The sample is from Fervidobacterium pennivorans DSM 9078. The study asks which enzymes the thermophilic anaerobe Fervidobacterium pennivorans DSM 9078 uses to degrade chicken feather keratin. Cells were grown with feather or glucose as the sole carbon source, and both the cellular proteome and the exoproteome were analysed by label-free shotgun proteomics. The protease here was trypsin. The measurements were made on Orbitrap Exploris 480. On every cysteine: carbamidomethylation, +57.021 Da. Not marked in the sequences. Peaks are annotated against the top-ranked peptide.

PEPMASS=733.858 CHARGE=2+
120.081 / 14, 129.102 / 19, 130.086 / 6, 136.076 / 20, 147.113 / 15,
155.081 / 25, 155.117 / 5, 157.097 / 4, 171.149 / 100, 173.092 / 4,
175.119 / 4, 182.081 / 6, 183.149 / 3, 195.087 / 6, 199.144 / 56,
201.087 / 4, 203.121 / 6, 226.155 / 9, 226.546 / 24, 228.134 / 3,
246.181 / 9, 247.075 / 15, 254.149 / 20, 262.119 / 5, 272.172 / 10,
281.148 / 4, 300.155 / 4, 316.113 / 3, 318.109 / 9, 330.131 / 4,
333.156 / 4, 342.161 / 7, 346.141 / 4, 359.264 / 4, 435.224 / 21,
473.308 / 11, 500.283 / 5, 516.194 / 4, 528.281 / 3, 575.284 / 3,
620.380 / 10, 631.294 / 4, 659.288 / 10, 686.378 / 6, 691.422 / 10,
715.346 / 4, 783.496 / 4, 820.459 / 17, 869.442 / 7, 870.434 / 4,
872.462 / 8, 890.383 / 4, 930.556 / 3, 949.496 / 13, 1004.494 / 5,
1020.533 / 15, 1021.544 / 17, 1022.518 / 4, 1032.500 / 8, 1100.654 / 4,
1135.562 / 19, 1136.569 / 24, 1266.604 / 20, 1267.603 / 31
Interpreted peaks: 1267.603 b12-H2O, 435.224 y4, 136.076 imm. Y, 120.081 imm. F, 659.288 b6, 1032.500 b9, 342.161 b3, 869.442 b8, 195.087 b2, 182.081 y1, 1004.494 a9, 281.148 y2, 631.294 a6
Assignment: GHFPGYPIYPGVY
Reliability: 0.99
Modifications: none; Source protein: 3-hydroxyacyl-[acyl-carrier-protein] dehydratase (Ferpe_0890, H9UBV9); Location: 60-72